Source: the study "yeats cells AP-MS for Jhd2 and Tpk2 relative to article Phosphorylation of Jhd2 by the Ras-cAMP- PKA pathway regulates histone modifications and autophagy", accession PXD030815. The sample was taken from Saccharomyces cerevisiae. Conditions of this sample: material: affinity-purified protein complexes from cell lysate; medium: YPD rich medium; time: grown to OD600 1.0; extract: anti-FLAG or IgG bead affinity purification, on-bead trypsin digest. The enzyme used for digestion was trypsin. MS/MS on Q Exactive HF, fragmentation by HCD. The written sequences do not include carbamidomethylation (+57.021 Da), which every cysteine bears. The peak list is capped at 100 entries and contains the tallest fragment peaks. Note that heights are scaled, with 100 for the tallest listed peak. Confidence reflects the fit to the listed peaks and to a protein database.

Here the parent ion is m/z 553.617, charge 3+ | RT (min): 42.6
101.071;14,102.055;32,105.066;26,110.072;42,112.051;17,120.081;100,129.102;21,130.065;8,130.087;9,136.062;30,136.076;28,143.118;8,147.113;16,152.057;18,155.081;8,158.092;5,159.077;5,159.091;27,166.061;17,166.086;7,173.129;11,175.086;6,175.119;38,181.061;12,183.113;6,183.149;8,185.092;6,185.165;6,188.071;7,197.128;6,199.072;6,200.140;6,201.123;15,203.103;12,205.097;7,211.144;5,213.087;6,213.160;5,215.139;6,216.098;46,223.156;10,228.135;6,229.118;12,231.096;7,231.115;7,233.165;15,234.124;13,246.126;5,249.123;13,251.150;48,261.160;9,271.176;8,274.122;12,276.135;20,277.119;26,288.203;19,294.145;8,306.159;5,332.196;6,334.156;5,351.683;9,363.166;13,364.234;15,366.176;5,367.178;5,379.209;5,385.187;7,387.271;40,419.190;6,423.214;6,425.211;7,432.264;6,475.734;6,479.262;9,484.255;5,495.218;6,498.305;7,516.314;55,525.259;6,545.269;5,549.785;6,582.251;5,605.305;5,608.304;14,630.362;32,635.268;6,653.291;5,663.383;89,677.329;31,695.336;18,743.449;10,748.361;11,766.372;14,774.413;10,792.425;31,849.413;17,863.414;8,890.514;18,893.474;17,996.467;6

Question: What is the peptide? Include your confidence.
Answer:
* IHLDESATEFEVLR, confident, 99%

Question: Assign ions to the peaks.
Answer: 102.055 = immonium E, 110.072 = immonium H, 120.081 = immonium F, 158.092 = y1-17, 159.077 = internal SA, 175.119 = y1, 185.165 = internal VL-28, 201.123 = internal LD-28, 203.103 = internal TE-28, 213.087 = internal TE-18, 213.160 = internal VL, 223.156 = a2, 229.118 = internal LD, 231.096 = internal TE, 249.123 = internal EF-28, 251.150 = b2, 271.176 = y2-17, 277.119 = internal EF, 288.203 = y2, 332.196 = y5^2, 364.234 = b3, 366.176 = internal HLD, 387.271 = y3, 425.211 = b8-18^2, 479.262 = b4, 495.218 = internal HLDE, 498.305 = y4-18, 516.314 = y4, 608.304 = b5, 663.383 = y5, 677.329 = b6-18, 695.336 = b6, 748.361 = b7-18, 766.372 = b7, 774.413 = y6-18, 792.425 = y6, 849.413 = b8-18, 893.474 = y7, 996.467 = b9

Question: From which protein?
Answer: C-1-tetrahydrofolate synthase, cytoplasmic (ADE3, P07245), residues 69 to 82.

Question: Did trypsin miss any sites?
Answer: Zero missed sites.

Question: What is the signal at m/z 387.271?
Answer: m/z 387.271 is y3: the last 3 residues (VLR), charge 1+.